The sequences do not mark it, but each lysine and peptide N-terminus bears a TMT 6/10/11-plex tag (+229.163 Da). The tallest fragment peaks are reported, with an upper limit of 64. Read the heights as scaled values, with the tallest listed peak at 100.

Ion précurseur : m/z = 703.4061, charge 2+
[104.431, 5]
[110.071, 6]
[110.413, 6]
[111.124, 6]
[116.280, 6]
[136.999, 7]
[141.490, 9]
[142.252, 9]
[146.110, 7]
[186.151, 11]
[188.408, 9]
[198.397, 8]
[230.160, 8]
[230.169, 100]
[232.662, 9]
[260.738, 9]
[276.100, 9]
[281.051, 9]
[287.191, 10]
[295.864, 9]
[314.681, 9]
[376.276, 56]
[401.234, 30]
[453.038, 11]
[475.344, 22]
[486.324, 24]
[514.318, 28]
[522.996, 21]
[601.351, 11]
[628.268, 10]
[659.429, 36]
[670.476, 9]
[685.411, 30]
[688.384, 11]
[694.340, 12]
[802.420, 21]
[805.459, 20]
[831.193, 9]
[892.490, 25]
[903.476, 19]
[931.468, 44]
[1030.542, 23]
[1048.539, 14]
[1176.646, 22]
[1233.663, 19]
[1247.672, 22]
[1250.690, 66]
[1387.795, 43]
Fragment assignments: 230.169 -> cleaved tag, 376.276 -> y1, 931.468 -> b7, 401.234 -> b2, 514.318 -> b3, 892.490 -> y6, 486.324 -> a3, 1030.542 -> b8, 475.344 -> y2, 802.420 -> b6, 805.459 -> y5, 903.476 -> a7, 688.384 -> b5, 601.351 -> b4, 287.191 -> b1
Rank 1: GNLSSNEVK (prob. 99%)
Mods: only the fixed ones
Formula: C54[13C]8H106N14[15N]2O20
Calculated monoisotopic mass: 1404.7978 Da
Share of listed intensity explained: 49%
Backbone bonds with an ion: 8 of 8
Observed mass: 1404.798 Da
Stretches of unproven order: none

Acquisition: Derived from Canis lupus familiaris. Digestion was done with trypsin. Run on Orbitrap Fusion Lumos.